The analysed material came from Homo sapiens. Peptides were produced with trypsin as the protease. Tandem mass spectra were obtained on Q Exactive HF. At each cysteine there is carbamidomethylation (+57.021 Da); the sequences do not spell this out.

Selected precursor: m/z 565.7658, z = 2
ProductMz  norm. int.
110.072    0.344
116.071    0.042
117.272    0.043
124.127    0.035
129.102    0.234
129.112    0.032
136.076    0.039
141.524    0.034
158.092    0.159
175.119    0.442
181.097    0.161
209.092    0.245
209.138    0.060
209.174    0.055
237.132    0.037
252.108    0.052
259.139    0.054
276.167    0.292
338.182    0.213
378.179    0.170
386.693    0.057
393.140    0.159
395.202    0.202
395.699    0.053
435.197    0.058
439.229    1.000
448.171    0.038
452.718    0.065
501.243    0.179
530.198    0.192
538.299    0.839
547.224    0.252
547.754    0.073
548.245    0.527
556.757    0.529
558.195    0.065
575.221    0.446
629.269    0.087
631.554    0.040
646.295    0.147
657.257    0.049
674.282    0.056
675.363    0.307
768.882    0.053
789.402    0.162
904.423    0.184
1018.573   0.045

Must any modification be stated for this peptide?
Negative.

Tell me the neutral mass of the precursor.
Evaluating 2 × (m/z − 1.00728) gives 1129.517 Da.

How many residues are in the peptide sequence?
Residues: 9.

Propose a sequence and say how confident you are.
EPDNHVYTR
Confidence: very high, 99%

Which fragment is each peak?
y3+ 439.229
y4+ 538.299
prec-H2O++ 556.757
b5-H2O+ 575.221
y1+ 175.119
immonium H 110.072
y5+ 675.363
y2+ 276.167
b2-H2O+ 209.092
y5++ 338.182
y6++ 395.202
y7+ 904.423
y8++ 501.243
y6+ 789.402
y1-NH3+ 158.092
y7++ 452.718
y6-NH3++ 386.693
b6-H2O+ 674.282
y2-NH3+ 259.139
internal NH 252.108
immonium Y 136.076
immonium R 129.112

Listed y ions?
y1, y2, y3, y4, y5, y6, y7 and y8.

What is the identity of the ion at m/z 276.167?
That peak, m/z 276.167, is y2+: the last 2 residues (TR), charge 1+.

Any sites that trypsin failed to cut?
None present.

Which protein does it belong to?
Glutathione hydrolase 1 proenzyme (GGT1, P19440), residues 32 to 40 (other genes whose proteins hold it: 2).